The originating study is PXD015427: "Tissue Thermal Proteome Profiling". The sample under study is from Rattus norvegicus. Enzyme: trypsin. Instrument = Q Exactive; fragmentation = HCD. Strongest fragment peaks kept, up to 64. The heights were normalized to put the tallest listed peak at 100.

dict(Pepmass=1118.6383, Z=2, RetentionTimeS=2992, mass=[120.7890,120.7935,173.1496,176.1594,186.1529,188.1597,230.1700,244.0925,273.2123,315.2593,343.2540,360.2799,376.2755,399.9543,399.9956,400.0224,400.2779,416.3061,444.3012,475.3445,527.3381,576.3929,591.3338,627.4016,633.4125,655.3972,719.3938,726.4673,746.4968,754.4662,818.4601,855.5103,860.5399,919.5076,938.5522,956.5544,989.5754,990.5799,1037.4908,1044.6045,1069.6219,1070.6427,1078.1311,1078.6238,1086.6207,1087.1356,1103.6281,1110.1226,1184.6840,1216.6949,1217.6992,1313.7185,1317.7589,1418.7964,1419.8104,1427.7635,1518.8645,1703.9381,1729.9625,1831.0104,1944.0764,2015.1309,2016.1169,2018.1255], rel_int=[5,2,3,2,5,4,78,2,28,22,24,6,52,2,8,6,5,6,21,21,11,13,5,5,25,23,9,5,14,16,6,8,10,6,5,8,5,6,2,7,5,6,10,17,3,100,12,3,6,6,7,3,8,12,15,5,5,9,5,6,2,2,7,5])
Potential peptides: {"(tmt)-LTM(ox)QVTTLNENLGTVK(tmt)": "very high"}
Mods: a TMT 6/10/11-plex tag on the N-terminus, oxidation on M3 and a TMT 6/10/11-plex tag on K16; Molecular formula: C91[13C]8H172N22[15N]2O31S; Calculated mass: 2235.2550 Da; Cleavages seen: 15 of 15; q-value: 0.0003; Organism: Rattus norvegicus; Stretches of unproven order: none
Peak identities:
- intact tag, 230.1700
- a1, 315.2593
- b1, 343.2540
- y1, 376.2755
- a2, 416.3061
- b2, 444.3012
- y2, 475.3445
- b3-CH4SO, 527.3381
- y3, 576.3929
- b3, 591.3338
- y4, 633.4125
- b4-CH4SO, 655.3972
- b4, 719.3938
- y5, 746.4968
- b5-CH4SO, 754.4662
- b5, 818.4601
- b6-CH4SO, 855.5103
- y6, 860.5399
- b6, 919.5076
- b7-CH4SO, 956.5544
- y7, 989.5754
- y7 iso1, 990.5799
- y8, 1103.6281
- precursor-NH3²⁺, 1110.1226
- y9, 1216.6949
- y9 iso1, 1217.6992
- y10, 1317.7589
- y11, 1418.7964
- y11 iso1, 1419.8104